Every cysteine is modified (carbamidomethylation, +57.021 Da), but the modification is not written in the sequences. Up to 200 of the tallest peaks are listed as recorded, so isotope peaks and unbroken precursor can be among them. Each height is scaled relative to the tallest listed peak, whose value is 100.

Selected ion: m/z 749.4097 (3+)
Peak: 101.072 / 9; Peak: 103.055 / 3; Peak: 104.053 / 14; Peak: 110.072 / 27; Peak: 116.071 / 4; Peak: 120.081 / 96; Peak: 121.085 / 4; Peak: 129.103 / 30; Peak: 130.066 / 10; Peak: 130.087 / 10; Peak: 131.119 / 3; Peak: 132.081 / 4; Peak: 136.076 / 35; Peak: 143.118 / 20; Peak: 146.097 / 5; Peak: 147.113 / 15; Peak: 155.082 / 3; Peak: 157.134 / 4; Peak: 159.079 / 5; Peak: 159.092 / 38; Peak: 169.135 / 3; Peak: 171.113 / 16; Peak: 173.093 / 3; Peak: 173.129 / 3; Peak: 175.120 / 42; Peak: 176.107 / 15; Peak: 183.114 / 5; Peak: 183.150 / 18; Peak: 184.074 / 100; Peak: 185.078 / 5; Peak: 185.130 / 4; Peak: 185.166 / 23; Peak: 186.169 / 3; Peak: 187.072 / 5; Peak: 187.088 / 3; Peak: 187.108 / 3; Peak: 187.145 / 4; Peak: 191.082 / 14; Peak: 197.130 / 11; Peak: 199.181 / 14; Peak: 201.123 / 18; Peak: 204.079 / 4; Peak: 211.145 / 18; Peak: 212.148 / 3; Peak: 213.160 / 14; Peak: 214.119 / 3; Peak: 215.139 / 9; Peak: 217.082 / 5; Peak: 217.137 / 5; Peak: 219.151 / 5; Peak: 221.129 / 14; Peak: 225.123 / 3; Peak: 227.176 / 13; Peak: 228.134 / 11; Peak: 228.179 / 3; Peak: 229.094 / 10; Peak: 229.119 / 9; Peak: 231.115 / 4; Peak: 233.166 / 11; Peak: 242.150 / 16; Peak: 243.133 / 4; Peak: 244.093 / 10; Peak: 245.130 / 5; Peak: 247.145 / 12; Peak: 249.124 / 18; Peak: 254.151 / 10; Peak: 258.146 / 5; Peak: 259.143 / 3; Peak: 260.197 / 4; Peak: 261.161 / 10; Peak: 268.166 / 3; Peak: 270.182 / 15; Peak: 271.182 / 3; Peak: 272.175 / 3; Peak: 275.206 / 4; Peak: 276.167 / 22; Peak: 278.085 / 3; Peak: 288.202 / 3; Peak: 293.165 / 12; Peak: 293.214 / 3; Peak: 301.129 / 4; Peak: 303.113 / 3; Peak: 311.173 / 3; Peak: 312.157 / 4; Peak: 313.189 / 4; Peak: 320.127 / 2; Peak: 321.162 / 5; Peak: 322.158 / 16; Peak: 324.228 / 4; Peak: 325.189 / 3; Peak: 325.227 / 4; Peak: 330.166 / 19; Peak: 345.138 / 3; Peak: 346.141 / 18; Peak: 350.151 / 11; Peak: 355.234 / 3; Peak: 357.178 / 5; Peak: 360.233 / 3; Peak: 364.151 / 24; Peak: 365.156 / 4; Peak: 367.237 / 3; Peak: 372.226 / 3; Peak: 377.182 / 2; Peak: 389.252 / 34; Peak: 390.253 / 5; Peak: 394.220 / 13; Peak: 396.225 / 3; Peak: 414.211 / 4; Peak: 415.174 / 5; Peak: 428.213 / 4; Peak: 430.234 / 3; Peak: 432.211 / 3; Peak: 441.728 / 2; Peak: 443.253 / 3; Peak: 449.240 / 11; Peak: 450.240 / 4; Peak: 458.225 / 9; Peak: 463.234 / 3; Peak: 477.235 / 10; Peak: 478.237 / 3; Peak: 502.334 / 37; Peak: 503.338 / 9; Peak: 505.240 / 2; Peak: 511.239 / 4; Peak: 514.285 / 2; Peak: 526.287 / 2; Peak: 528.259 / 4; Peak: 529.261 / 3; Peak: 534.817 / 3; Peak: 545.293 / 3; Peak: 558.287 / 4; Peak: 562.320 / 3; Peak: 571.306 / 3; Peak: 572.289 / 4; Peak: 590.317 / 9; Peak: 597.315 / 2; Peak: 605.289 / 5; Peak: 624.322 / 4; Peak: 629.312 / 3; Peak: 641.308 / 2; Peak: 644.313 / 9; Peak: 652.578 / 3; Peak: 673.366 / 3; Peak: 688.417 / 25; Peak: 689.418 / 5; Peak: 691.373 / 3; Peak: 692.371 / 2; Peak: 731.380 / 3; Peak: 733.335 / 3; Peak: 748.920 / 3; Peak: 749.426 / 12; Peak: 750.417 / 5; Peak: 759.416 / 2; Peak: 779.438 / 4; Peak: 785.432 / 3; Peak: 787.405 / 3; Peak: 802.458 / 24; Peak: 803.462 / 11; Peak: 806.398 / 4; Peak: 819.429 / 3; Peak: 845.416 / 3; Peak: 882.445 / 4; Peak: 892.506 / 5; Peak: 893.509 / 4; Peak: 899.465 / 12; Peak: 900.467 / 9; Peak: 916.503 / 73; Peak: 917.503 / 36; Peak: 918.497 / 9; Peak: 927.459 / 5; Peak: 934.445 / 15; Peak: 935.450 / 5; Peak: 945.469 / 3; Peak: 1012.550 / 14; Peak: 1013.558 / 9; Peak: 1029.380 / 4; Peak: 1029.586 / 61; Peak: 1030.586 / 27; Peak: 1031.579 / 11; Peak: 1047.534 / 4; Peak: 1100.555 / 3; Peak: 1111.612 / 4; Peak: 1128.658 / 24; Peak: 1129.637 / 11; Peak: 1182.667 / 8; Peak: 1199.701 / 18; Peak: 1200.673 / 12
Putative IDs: {"FTDLLTDAGLAVLNNWLLTR": "99%"}
Mods: none
Molecular formula: C103H164N26O30
Error: -1.5 ppm
Share of listed intensity explained: 58%
From protein: Elongation factor 1-beta (NCU06035, Q7S4F0)
Precursor neutral mass: 2245.207 Da
Peptide ends: one end was not made by the enzyme
Order taken from the database: F1-T2, A8-G9
Assigned peaks: 120.081 -> imm. F; 916.503 -> y7; 1029.586 -> y8; 175.120 -> y1; 159.092 -> imm. W; 502.334 -> y4; 917.503 -> y7 M+1; 389.252 -> y3; 1030.586 -> y8 M+1; 688.417 -> y5; 364.151 -> b3; 1128.658 -> y9; 802.458 -> y6; 185.166 -> int. VL-CO; 276.167 -> y2; 143.118 -> int. GL-CO; 330.166 -> int. TDL; 346.141 -> b3-H2O; 249.124 -> b2; 1199.701 -> y10; 201.123 -> int. DL-CO; 171.113 -> int. GL; 242.150 -> int. AGL; 934.445 -> b9; 213.160 -> int. VL; 221.129 -> a2; 1012.550 -> y8-NH3; 199.181 -> int. LL-CO; 227.176 -> int. LL; 899.465 -> y7-NH3; 197.130 -> int. LT-H2O; 228.134 -> int. LN; 449.240 -> a4; 803.462 -> y6 M+1; 244.093 -> int. DAG; 477.235 -> b4; 229.094 -> int. NN; 900.467 -> y7-NH3 M+1; 229.119 -> int. DL; 503.338 -> y4 M+1; 215.139 -> int. LT; 1013.558 -> y8-NH3 M+1; 590.317 -> b5; 1182.667 -> y10-NH3; 217.082 -> int. TD; 415.174 -> int. NNW; 935.450 -> b9 M+1; 357.178 -> int. DAGL; 187.072 -> int. DA; 689.418 -> y5 M+1; 390.253 -> y3 M+1; 121.085 -> imm. F M+1; 528.259 -> int. LNNW; 313.189 -> int. AGLA; 185.130 -> int. LA; 414.211 -> int. NWL; 312.157 -> int. TDL-H2O; 1047.534 -> b10; 231.115 -> b2-H2O; 157.134 -> int. LA-CO; 301.129 -> int. NW; 450.240 -> a4 M+1; 187.145 -> int. LT-CO; 806.398 -> b7; 365.156 -> b3 M+1; 443.253 -> int. TDLL; 259.143 -> y2-NH3; 186.169 -> int. VL-CO M+1; 785.432 -> y6-NH3; 1100.555 -> b11-H2O; 478.237 -> b4 M+1; 228.179 -> int. LL M+1; 372.226 -> y3-NH3; 691.373 -> b6; 692.371 -> b6 M+1

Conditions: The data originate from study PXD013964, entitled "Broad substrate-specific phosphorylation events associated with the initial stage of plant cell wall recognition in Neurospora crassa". The biological source of the sample is Neurospora crassa. Recorded for this sample: strain: FGSC 2489; genotype: wild type; medium: Vogel's salts, pre-grown on 2% sucrose; treatment: cellobiose; dose: 0.5%; time: 2 minute. Digestion enzyme: trypsin. Acquired on Q Exactive.